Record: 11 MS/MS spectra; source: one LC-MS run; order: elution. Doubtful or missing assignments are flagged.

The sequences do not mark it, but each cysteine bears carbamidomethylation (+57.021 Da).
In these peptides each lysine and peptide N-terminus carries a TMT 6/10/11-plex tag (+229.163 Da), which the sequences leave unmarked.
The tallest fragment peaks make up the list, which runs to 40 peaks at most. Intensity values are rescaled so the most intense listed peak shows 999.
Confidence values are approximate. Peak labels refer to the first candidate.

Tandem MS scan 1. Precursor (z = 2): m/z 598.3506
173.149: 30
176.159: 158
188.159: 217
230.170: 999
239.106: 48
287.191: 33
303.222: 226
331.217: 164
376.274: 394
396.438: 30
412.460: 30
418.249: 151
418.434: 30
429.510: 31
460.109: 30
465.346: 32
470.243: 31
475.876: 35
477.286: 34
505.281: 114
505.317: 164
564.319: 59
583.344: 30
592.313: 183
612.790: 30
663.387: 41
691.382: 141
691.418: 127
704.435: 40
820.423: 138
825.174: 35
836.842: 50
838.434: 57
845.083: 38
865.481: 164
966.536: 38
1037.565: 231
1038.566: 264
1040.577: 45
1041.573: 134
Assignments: y1 +K = 376.27, y2 +E = 505.32, y4 +SV = 691.42, y6 +SS = 865.48, b1 +T = 331.22, b2 +S = 418.25, b3 +S = 505.28, b4 +S = 592.31, b5 +V = 691.38, b6 +E = 820.42, a1 = 303.22, a3 = 477.29, a4 = 564.32, a5 = 663.39, intact tag = 230.17
Sequence: TSSSVEK (75%)

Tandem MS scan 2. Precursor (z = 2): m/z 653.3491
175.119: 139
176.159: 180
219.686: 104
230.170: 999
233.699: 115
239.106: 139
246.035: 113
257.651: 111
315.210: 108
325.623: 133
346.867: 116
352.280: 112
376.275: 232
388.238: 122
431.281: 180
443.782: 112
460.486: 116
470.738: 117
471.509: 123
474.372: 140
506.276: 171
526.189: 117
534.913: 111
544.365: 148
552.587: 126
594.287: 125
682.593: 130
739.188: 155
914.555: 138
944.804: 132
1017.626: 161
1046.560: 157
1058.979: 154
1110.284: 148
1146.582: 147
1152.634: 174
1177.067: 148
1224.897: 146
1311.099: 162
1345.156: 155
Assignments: none
Sequence: no peptide assigned

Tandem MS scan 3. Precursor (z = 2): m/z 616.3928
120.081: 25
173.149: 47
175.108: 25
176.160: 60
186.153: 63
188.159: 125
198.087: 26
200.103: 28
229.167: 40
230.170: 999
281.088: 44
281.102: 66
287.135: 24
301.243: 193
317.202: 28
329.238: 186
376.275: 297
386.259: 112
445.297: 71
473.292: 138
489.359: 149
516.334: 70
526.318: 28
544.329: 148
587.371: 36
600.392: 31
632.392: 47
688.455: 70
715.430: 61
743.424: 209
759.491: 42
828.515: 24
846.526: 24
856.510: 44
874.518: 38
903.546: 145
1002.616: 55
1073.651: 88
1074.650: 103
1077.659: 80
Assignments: y1 +K = 376.28, y2 +I = 489.36, y4 +AQ = 688.46, y5 +A = 759.49, y6 +S = 846.53, y7 +G = 903.55, b1 +V = 329.24, b2 +G = 386.26, b3 +S = 473.29, b4 +A = 544.33, b6 +AQ = 743.42, b7 +I = 856.51, y3-17 = 600.39, y6-18 = 828.52, b4-18 = 526.32, a1 = 301.24, a3 = 445.30, a4 = 516.33, a6 = 715.43, int AQ = 200.10, int GSAA = 287.14, intact tag = 230.17
Sequence: VGSAAQIK (45%); or VGSAAQLK (45%)

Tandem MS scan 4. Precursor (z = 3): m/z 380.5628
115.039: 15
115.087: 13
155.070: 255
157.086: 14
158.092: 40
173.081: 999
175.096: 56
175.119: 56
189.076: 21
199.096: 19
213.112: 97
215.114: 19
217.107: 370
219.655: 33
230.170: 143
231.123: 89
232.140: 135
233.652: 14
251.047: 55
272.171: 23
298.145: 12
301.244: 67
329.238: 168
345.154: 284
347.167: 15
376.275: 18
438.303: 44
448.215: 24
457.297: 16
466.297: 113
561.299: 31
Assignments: y1 +R = 175.12, y2 +G = 232.14, y3 +D = 347.17, y4 +T = 448.22, y5 +L = 561.30, b1 +V = 329.24, b2 +H = 466.30, b2^2 = 233.65, y1-17 = 158.09, y2-17 = 215.11, a1 = 301.24, a2 = 438.30, intact tag = 230.17
Sequence: VHILTDGR (98%)
PTMs: only the fixed ones
Error: +0.4 ppm
Share of listed intensity explained: 27%

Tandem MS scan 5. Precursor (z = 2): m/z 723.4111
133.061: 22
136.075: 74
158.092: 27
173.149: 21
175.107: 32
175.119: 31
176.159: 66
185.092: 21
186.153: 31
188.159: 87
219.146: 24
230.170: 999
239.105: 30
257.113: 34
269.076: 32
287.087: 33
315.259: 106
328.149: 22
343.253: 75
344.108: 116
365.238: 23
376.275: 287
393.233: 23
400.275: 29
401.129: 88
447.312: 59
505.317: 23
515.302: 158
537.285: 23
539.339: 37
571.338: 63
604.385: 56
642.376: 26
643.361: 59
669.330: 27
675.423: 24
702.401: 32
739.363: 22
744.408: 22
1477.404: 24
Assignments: y1 +K = 376.28, y2 +Y = 539.34, y3 +Y = 702.40, b1 +I = 343.25, b2 +G = 400.28, b3 +D = 515.30, b4 +Q = 643.36, b5 +T = 744.41, a1 = 315.26, Imm-Y = 136.08, intact tag = 230.17
Sequence: IGDQTYYK (90%)
PTMs: only the fixed ones
Error: +7.5 ppm
Share of listed intensity explained: 63%

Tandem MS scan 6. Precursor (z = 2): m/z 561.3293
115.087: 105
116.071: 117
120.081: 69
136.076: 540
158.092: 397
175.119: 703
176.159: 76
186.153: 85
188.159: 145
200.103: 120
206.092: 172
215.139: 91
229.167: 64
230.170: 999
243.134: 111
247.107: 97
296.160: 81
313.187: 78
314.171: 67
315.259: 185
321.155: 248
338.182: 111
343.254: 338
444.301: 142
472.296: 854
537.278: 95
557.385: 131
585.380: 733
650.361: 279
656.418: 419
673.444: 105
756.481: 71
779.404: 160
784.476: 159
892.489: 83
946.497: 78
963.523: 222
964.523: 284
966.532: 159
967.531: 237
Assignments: y1 +R = 175.12, y2 +Y = 338.18, y4 +AQ = 537.28, y5 +L = 650.36, y6 +E = 779.40, b1 +L = 343.25, b2 +E = 472.30, b3 +L = 585.38, b4 +A = 656.42, b5 +Q = 784.48, y1-17 = 158.09, y2-17 = 321.16, a1 = 315.26, a2 = 444.30, a3 = 557.39, a5 = 756.48, int AQ = 200.10, int EL-28 = 215.14, int EL = 243.13, int ELA-18 = 296.16, int LAQ = 313.19, int ELA = 314.17, Imm-Y = 136.08, intact tag = 230.17
Sequence: LELAQYR (85%)
PTMs: only the fixed ones
Error: -0.3 ppm
Share of listed intensity explained: 77%

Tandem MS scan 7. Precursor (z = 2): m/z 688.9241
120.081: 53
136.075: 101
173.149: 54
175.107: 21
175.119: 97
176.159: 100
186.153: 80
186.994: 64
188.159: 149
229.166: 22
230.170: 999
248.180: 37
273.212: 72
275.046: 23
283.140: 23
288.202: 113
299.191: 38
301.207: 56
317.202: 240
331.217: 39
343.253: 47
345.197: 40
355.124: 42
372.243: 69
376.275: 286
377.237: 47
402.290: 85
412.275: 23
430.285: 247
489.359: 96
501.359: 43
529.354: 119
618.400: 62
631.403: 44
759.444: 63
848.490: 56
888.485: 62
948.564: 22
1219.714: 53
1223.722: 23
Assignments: y1 +K = 376.28, y2 +L = 489.36, y3 +E = 618.40, y5 +TE = 848.49, b1 +S = 317.20, b2 +L = 430.29, b3 +V = 529.35, b5 +TE = 759.44, b6 +E = 888.49, b2-18 = 412.28, a2 = 402.29, a3 = 501.36, intact tag = 230.17
Sequence: SLVTEELK (85%)
PTMs: only the fixed ones
Error: +0.6 ppm
Share of listed intensity explained: 61%

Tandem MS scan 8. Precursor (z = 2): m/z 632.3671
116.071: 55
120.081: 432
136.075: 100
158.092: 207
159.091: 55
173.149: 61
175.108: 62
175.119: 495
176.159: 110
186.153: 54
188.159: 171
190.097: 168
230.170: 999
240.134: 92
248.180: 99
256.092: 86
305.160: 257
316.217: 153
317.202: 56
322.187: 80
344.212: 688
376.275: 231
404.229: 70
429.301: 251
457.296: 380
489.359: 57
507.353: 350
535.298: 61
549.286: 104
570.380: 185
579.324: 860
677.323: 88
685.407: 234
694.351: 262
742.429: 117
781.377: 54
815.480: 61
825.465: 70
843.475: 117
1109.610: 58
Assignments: y1 +R = 175.12, y2 +F = 322.19, y5 +GTV = 579.32, y6 +D = 694.35, b1 +N = 344.21, b2 +I = 457.30, b3 +L = 570.38, b4 +D = 685.41, b5 +G = 742.43, b6 +T = 843.48, y1-17 = 158.09, y2-17 = 305.16, y6-17 = 677.32, b6-18 = 825.47, a1 = 316.22, a2 = 429.30, a6 = 815.48, Imm-F = 120.08, intact tag = 230.17
Sequence: NILDGTVFR (99%)
PTMs: only the fixed ones
Error: +0.8 ppm
Share of listed intensity explained: 73%

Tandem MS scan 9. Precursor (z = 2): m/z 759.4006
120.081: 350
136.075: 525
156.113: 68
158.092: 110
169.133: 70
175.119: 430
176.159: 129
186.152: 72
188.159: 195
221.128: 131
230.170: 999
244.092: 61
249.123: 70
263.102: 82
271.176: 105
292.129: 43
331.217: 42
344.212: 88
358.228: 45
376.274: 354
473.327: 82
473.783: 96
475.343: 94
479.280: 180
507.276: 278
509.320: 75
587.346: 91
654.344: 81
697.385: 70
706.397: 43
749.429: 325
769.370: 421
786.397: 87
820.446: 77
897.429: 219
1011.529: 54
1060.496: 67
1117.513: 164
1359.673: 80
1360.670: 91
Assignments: y1 +R = 175.12, y6 = 749.43, y8 +FD = 1011.53, b2 +GG = 344.21, b3 +Y = 507.28, b4 +F = 654.34, b5 +D = 769.37, b6 +Q = 897.43, b7 +Y = 1060.50, b8 +G = 1117.51, y1-17 = 158.09, y2-17 = 271.18, a3 = 479.28, int DQ = 244.09, int FD = 263.10, int QY = 292.13, Imm-F = 120.08, Imm-Y = 136.08, intact tag = 230.17
Sequence: GGYFDQYGIIR (99%)
PTMs: only the fixed ones
Error: -0.7 ppm
Share of listed intensity explained: 69%

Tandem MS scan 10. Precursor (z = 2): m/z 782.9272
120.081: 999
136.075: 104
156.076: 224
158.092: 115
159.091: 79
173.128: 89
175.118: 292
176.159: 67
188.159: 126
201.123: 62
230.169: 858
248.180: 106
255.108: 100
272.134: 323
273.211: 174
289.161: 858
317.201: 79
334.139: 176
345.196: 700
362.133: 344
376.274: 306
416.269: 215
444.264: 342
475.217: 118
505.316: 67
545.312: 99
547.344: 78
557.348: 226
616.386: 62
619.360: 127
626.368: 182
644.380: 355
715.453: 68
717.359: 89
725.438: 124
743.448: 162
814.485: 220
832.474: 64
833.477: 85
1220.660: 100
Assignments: y1 +R = 175.12, y2 +N = 289.16, y11 = 1220.66, b1 +D = 345.20, b2 +V = 444.26, b3 +L = 557.35, b4 +S = 644.38, b5 +V = 743.45, b6 +A = 814.49, y1-17 = 158.09, y2-17 = 272.13, b4-18 = 626.37, b5-18 = 725.44, a1 = 317.20, a2 = 416.27, a4 = 616.39, a5 = 715.45, int LS-28 = 173.13, int LS = 201.12, Imm-F = 120.08, intact tag = 230.17
Sequence: DVLSVAFSLDNR (99%)
PTMs: only the fixed ones
Error: -3.9 ppm
Share of listed intensity explained: 72%

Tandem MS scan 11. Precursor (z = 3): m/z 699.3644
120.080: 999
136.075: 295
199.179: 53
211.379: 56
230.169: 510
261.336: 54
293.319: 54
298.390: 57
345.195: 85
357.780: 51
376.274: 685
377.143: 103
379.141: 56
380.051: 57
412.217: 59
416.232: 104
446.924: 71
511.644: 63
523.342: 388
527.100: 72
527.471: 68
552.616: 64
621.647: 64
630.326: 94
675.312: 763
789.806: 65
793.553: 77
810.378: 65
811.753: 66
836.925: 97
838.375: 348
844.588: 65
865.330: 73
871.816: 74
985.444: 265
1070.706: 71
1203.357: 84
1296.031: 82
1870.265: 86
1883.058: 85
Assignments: y1 +K = 376.27, y2 +F = 523.34, b1 +D = 345.20, b2 +A = 416.23, b5 +SGD = 675.31, b6 +Y = 838.38, b7 +F = 985.44, a6 = 810.38, int FND = 377.14, Imm-F = 120.08, Imm-Y = 136.08, intact tag = 230.17
Sequence: DASGDYFVFNDIFK (95%)
PTMs: only the fixed ones
Error: +2.2 ppm
Share of listed intensity explained: 71%

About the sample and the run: Proteins were subjected to digestion with trypsin. Acquired on Q Exactive with HCD.